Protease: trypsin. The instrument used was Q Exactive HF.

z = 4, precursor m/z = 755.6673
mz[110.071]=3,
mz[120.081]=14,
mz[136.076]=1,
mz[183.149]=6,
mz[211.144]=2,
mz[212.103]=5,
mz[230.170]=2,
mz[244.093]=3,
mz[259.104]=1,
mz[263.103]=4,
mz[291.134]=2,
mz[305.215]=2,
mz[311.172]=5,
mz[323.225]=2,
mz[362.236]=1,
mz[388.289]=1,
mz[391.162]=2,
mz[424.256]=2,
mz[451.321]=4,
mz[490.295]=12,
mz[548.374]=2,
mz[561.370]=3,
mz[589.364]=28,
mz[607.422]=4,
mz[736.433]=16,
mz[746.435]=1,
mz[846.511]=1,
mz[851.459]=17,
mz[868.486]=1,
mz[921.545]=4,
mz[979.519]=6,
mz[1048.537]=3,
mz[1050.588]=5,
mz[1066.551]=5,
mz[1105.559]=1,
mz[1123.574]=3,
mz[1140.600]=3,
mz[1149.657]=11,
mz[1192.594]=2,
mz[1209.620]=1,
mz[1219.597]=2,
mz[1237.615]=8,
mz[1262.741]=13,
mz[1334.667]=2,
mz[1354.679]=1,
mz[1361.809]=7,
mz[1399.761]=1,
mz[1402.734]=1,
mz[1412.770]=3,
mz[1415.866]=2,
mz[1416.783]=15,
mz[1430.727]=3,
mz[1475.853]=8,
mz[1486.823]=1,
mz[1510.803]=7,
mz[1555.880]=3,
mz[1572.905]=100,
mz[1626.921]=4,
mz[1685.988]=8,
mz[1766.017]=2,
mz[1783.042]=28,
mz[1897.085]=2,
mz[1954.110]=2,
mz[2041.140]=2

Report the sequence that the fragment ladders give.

The precursor, m/z 755.6673 with charge state 4+, has neutral mass 3018.640 Da.

From a start of water plus a proton (19.018), the y ions read from the C-terminal end:
y1 451.321: +432.303 = K(+304.21)
y2 607.422: +156.101 = R
y? 921.545: +314.123 = a gap consistent with Q + W
y? 1050.588: +129.043 = E
y? 1149.657: +99.069 = V
y? 1262.741: +113.084 = L/I
y? 1361.809: +99.068 = V
y? 1475.853: +114.044 = N
y? 1572.905: +97.052 = P
y? 1685.988: +113.083 = L/I
y? 1783.042: +97.054 = P
y? 1897.085: +114.043 = N
y? 1954.110: +57.025 = G
y? 2041.140: +87.030 = S
Final y -> MH+: 978.51 = a gap of unknown composition

b ladder (N-terminus first), start = proton (1.007):
b1 362.236: +361.229 = G with the terminal +304.21
b2 490.295: +128.059 = Q
b3 589.364: +99.069 = V
b4 736.433: +147.069 = F
b5 851.459: +115.026 = D
b6 979.519: +128.060 = Q
b7 1066.551: +87.032 = S
b8 1123.574: +57.023 = G
b9 1237.615: +114.041 = N
b10 1334.667: +97.052 = P

From these steps alone: [TMTpro]-GQVFDQSGNPLPNVLVE[314.123]RK[TMTpro]. Read L as L or I.

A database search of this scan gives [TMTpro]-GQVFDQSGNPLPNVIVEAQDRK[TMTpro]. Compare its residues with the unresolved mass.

314.123 Da is AQD, whose residues add up to 314.123.
The peptide's calculated mass is 3018.638 Da.

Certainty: almost certain
Assigned peaks: 120.081 [immonium F]; 183.149 [int. PL-CO]; 211.144 [int. PL]; 212.103 [int. NP]; 244.093 [int. DQ]; 259.104 [int. SGN]; 263.103 [int. FD]; 305.215 [whole tag]; 311.172 [int. PNV]; 362.236 [b1]; 391.162 [int. FDQ]; 424.256 [int. LPNV]; 451.321 [y1]; 490.295 [b2]; 561.370 [a3]; 589.364 [b3]; 607.422 [y2]; 736.433 [b4]; 851.459 [b5]; 921.545 [y5]; 979.519 [b6]; 1048.537 [b7-H2O]; 1050.588 [y6]; 1066.551 [b7]; 1105.559 [b8-H2O]; 1123.574 [b8]; 1149.657 [y7]; 1209.620 [a9]; 1219.597 [b9-H2O]; 1237.615 [b9]; 1262.741 [y8]; 1334.667 [b10]; 1361.809 [y9]; 1430.727 [b11-NH3]; 1475.853 [y10]; 1555.880 [y11-NH3]; 1572.905 [y11]; 1685.988 [y12]; 1766.017 [y13-NH3]; 1783.042 [y13]; 1897.085 [y14]; 1954.110 [y15]; 2041.140 [y16]